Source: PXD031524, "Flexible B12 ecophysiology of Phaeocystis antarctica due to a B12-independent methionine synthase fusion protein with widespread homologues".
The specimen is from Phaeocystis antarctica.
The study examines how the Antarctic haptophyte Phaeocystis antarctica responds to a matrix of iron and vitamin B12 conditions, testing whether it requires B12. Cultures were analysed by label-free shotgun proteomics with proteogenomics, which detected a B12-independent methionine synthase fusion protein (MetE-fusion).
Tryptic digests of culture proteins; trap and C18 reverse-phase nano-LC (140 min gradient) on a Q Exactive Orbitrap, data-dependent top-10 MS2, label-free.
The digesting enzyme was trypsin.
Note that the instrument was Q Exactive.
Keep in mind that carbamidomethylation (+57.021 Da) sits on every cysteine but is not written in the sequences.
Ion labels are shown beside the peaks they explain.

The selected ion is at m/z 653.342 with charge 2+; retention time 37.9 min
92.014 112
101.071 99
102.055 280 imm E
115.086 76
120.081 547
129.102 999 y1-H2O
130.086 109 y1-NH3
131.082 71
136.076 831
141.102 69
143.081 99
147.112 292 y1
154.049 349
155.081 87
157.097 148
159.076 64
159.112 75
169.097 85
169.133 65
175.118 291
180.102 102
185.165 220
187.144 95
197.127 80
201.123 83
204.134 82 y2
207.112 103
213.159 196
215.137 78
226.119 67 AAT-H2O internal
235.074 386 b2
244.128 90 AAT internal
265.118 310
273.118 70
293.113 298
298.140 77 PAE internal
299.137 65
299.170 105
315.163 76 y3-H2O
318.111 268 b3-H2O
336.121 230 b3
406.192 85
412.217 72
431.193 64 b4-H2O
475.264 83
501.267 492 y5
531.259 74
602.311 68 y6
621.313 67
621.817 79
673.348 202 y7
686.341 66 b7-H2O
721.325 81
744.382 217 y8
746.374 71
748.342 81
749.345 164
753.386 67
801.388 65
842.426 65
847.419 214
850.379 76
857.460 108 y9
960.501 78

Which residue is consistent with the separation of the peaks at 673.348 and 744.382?
Subtraction gives 71.034, which matches the residue mass of alanine (A) (71.037).

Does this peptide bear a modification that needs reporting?
Yes. Reportable: oxidation on M2.

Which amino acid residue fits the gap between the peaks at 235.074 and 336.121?
Taking the difference yields 101.047, in agreement with threonine (T), residue mass 101.048.

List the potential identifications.
SM(ox)TLLAATPAEGK (confidence 0.99)

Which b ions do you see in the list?
b2 and b3.

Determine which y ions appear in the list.
y1, y2, y5, y6, y7, y8 and y9.

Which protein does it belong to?
Uncharacterized protein (PANT1444_LOCUS11138, A0A7S0ENI5), residues 17 to 29.

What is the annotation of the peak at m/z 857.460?
The ion observed at m/z 857.460 is y9. It represents the last 9 residues (LAATPAEGK), charge 1+.